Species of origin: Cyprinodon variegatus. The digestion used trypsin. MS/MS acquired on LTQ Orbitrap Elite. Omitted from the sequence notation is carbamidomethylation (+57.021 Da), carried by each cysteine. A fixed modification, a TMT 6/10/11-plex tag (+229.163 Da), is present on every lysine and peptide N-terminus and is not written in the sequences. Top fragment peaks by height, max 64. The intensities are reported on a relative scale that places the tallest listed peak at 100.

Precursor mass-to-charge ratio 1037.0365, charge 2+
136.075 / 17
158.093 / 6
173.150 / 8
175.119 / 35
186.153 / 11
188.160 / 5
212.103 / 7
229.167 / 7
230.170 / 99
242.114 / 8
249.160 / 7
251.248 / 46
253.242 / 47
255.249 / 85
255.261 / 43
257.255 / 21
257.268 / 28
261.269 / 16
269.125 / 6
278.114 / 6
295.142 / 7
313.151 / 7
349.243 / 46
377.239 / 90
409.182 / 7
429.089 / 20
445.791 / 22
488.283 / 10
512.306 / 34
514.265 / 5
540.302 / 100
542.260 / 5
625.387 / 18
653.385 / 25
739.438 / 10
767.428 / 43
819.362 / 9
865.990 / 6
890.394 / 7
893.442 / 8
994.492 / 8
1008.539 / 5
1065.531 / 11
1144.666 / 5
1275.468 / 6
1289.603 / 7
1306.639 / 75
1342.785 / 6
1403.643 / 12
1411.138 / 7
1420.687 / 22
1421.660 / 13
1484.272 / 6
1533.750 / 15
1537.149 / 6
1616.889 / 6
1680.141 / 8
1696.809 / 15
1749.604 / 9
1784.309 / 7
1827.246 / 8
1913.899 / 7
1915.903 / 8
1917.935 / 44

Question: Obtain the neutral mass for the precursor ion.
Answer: The value is 2072.058 Da, the product of (m/z − 1.00728) and 2.

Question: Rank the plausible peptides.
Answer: FYINPGSATGAYNALER, probability 99%

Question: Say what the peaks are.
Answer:
  136.075 imm(Y)
  158.093 y1-NH3
  175.119 y1
  212.103 int. NP
  230.170 cleaved tag
  242.114 int. PGS
  269.125 int. NPG
  278.114 int. YN
  313.151 int. PGSA
  349.243 a1
  377.239 b1
  488.283 y4
  512.306 a2
  540.302 b2
  625.387 a3
  653.385 b3
  739.438 a4
  767.428 b4
  893.442 y8
  994.492 y9
  1008.539 b7
  1065.531 y10
  1289.603 y13-NH3
  1306.639 y13
  1403.643 y14-NH3
  1420.687 y14
  1533.750 y15